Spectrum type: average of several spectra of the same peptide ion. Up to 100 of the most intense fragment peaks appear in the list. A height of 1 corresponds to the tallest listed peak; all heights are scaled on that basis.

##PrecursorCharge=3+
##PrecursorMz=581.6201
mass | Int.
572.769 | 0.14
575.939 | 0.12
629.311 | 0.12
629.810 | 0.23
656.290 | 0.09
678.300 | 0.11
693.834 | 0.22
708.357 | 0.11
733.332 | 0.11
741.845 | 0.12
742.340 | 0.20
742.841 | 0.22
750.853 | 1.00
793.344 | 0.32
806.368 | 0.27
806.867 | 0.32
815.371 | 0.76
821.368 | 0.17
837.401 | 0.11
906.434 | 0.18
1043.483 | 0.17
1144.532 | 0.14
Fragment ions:
mz,ion
656.290,y5
793.344,y6
906.434,y7
1043.483,y8
1144.532,y9
572.769,y9²⁺
629.311,y10²⁺
693.834,y11²⁺
750.853,y12²⁺
815.371,y13²⁺
837.401,b7
741.845,b12²⁺
742.340,y12-NH3²⁺
806.368,y13-H2O²⁺
806.867,y13-NH3²⁺
733.332,b12-NH3²⁺
575.939,prec-NH3³⁺
742.841,y12-NH3²⁺ 13C
Putative peptide: LENELTHLHEEHNK
Match probability: 99%
Calculated mass: 1741.8384 Da | Intensity explained: 88% | Cleavages seen: 10 of 13 | Order not fixed by the main ion series: E10-H12, N13-K14

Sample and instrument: Biological source: Zea mays. The technique used to fragment the peptides was CID.